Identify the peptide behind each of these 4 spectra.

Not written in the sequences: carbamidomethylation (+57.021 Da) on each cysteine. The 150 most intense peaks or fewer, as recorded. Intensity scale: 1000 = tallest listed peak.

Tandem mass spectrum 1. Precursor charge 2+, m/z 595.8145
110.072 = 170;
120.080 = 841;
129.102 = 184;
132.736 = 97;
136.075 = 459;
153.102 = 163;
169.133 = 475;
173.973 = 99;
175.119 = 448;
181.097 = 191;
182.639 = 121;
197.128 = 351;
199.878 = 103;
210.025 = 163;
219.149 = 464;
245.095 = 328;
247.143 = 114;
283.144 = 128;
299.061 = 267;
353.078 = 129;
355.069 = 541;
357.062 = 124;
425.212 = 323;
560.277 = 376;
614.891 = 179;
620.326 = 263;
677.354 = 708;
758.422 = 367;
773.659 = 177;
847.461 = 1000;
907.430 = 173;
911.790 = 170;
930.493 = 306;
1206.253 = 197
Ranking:
1. VPM(+15.99)GIGSGSTIR (90%)
Mods: oxidation on M3 | Explained intensity: 32% | Bonds covered: 4 of 11 | Species: Synechococcus elongatus
Explained peaks: 169.133 is a2; 175.119 is y1; 197.128 is b2; 677.354 is y7; 847.461 is y9; 930.493 is y10-CH4SO

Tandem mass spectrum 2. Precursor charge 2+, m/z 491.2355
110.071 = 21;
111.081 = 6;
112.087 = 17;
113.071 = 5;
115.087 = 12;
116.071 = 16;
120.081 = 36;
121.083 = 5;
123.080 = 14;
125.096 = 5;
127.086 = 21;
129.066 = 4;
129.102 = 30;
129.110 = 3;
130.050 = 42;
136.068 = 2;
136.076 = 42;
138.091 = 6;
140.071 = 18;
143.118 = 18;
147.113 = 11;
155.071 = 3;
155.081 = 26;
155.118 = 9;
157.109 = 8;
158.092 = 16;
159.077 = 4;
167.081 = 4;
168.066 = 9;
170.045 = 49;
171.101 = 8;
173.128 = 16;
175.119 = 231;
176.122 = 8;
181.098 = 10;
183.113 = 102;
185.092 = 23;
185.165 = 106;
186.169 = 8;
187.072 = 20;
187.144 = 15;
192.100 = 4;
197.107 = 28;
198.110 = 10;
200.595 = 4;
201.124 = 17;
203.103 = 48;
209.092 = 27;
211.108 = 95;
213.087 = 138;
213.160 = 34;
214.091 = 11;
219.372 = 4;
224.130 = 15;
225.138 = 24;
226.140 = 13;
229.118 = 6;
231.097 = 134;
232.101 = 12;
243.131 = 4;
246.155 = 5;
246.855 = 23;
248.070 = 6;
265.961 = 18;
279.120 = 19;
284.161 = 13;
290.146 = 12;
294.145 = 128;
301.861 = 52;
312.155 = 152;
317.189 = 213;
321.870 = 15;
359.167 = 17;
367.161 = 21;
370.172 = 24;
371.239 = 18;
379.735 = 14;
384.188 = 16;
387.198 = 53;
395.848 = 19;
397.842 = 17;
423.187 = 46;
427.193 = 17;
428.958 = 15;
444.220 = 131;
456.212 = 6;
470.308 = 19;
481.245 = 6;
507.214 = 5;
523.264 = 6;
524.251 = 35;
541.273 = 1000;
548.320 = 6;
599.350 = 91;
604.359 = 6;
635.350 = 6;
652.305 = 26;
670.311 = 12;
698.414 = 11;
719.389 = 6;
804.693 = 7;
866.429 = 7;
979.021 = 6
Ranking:
1. (-17.03)-QVTEPGPDR (99%)
Mods: cyclisation to pyroglutamate on the N-terminus | Explained intensity: 66% | Bonds covered: 7 of 8 | Species: Synechococcus elongatus
Explained peaks: 112.087 is immonium R-NH3; 127.086 is int. PG-CO; 155.081 is int. PG; 157.109 is y1-H2O; 158.092 is y1-NH3; 173.128 is int. VT-CO; 175.119 is y1; 176.122 is y1 isotope; 183.113 is a2; 185.092 is int. PD-CO; 201.124 is int. VT; 203.103 is int. TE-CO; 211.108 is b2; 213.087 is int. PD; 214.091 is int. PD isotope; 231.097 is int. TE; 232.101 is int. TE isotope; 284.161 is a3; 290.146 is y2; 294.145 is b3-H2O; 312.155 is b3; 367.161 is int. PGPD; 370.172 is y3-NH3; 387.198 is y3; 423.187 is b4-H2O; 427.193 is y4-NH3; 444.220 is y4; 523.264 is y5-H2O; 524.251 is y5-NH3; 541.273 is y5; 652.305 is y6-H2O; 670.311 is y6

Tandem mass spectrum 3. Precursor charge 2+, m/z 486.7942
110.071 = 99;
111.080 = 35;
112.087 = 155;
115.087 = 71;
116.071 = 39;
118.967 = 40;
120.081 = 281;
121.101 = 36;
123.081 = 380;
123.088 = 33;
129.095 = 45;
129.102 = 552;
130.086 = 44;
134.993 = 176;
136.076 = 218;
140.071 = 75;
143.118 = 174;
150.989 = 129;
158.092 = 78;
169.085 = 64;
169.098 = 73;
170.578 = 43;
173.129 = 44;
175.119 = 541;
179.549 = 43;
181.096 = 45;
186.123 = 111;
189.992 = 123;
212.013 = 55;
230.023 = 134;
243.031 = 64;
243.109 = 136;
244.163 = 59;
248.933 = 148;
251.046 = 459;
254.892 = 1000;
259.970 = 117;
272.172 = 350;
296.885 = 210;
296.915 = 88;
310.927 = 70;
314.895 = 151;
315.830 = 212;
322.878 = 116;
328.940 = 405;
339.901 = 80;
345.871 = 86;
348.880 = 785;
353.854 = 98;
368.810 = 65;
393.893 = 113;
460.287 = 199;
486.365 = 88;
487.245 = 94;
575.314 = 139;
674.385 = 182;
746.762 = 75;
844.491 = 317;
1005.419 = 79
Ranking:
1. KGLVDTALR (99%)
Mods: none | Explained intensity: 18% | Bonds covered: 6 of 8
Explained peaks: 112.087 is immonium R-NH3; 158.092 is y1-NH3; 169.098 is b2-NH3; 175.119 is y1; 186.123 is b2; 460.287 is y4; 575.314 is y5; 674.385 is y6; 844.491 is y8

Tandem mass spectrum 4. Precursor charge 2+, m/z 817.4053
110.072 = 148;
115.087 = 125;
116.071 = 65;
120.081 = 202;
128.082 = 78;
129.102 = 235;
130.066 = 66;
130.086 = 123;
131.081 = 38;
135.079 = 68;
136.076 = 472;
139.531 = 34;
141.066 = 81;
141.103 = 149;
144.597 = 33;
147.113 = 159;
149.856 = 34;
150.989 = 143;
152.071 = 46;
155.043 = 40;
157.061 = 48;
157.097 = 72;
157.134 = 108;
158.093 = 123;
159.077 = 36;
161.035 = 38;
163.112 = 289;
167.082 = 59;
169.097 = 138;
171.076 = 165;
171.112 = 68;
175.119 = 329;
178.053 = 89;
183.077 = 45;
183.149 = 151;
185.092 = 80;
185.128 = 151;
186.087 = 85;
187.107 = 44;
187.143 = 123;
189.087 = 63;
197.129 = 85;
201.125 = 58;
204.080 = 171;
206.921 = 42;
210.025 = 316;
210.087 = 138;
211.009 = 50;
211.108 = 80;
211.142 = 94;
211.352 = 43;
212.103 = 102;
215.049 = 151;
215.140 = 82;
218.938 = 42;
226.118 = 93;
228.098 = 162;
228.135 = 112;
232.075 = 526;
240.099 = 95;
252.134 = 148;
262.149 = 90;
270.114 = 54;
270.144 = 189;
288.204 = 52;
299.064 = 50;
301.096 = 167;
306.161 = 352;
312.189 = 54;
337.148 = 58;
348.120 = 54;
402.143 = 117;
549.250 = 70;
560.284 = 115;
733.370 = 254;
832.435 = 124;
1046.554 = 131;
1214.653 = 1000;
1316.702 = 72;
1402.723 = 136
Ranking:
1. ACSTPATLVALQDMR (99%)
Mods: only the fixed ones | Explained intensity: 37% | Bonds covered: 8 of 14 | Species: Synechococcus sp.
Explained peaks: 158.093 is y1-NH3; 175.119 is y1; 204.080 is a2; 232.075 is b2; 252.134 is int. TPA-H2O; 270.144 is int. TPA; 301.096 is b3-H2O; 306.161 is y2; 402.143 is b4-H2O; 549.250 is y4; 733.370 is y6; 832.435 is y7; 1046.554 is y9; 1214.653 is y11; 1402.723 is y13

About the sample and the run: The origin of the sample is Synechococcus elongatus PCC 7942 = FACHB-805. APEX2 proximity labeling with biotin phenol and H2O2, streptavidin enrichment, SDS-PAGE, in-gel trypsin digestion; nanoLC C18 with Easy-nLC 1000, Q Exactive, top-15 DDA with HCD. Digested with trypsin. Instrument | Q Exactive. Peaks come from MaxQuant's processed lists, in which most multiply charged fragments are given as 1+.